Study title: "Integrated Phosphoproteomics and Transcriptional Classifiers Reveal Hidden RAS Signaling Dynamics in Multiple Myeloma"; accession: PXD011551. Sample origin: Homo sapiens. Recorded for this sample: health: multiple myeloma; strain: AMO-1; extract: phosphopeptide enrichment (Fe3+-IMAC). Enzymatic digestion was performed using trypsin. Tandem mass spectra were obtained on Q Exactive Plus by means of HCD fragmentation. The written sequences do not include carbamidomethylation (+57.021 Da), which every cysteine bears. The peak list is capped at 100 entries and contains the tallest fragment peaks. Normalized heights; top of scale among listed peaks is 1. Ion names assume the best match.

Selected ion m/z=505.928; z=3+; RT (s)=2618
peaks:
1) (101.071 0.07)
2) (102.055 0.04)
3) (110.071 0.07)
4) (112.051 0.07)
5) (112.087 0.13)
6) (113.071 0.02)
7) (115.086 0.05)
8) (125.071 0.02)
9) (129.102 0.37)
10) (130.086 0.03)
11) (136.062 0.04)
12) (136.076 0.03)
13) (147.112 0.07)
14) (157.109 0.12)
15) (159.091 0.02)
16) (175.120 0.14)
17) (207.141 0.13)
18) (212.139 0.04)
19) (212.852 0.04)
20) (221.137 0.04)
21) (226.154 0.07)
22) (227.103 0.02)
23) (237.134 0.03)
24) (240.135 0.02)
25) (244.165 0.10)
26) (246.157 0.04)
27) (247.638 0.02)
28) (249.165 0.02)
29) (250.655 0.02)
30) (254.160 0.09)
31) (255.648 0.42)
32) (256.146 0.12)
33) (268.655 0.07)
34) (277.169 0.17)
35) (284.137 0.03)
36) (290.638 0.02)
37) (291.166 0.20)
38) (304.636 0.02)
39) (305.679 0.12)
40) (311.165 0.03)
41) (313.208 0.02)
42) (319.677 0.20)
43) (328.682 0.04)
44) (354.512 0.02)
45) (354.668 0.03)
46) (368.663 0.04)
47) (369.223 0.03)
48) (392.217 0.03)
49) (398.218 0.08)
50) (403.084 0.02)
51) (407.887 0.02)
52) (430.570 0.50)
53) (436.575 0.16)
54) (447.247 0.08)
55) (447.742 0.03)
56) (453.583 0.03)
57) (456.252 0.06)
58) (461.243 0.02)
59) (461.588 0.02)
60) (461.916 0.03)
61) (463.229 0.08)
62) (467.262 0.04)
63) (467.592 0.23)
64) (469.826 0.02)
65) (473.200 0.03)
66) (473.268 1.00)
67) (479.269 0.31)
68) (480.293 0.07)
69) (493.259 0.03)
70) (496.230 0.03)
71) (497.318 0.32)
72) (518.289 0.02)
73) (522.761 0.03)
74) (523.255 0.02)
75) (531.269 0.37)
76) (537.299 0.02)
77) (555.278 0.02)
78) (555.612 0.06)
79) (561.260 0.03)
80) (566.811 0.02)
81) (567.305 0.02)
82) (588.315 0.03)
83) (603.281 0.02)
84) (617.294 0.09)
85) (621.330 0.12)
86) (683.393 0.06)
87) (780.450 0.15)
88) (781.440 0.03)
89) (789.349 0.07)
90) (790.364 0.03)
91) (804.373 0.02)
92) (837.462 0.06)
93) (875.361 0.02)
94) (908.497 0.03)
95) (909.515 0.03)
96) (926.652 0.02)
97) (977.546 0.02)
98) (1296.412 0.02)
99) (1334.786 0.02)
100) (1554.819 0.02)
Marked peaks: 147.112 = y(1) +K, 244.165 = y(2) +P, 497.318 = y(4) +PR, 249.165 = y(4)^2, 683.393 = y(5) +W, 780.450 = y(6) +P, 837.462 = y(7) +G, 908.497 = y(8) +A, 313.208 = b(2) +RR, 157.109 = b(2)^2, 221.137 = b(3)^2 +Q, 304.636 = b(4)^2 +S(+79.97), 368.663 = b(6)^2 +AG, 129.102 = y(1)-18, 130.086 = y(1)-17, 226.154 = y(2)-18, 480.293 = y(4)-17, 255.648 = b(4)-98^2, 291.166 = b(5)-98^2, 319.677 = b(6)-98^2, 461.243 = b(8)-98^2, 473.268 = parent-98^3, 101.071 = imm. Q, 112.087 = imm. R-17, 159.091 = imm. W
Match: RRQS(+79.97)AGPWPRPK, 0.99
Elemental formula: C63H103N24O18P; Explained intensity: 44%; Backbone bonds with an ion: 9 of 11; From protein: RAS protein activator like-3 (RASAL3, Q86YV0); Location: 828-839; Taxon: Homo sapiens; Observed mass: 1514.762 Da; Residues whose order the peaks leave open: P9-R10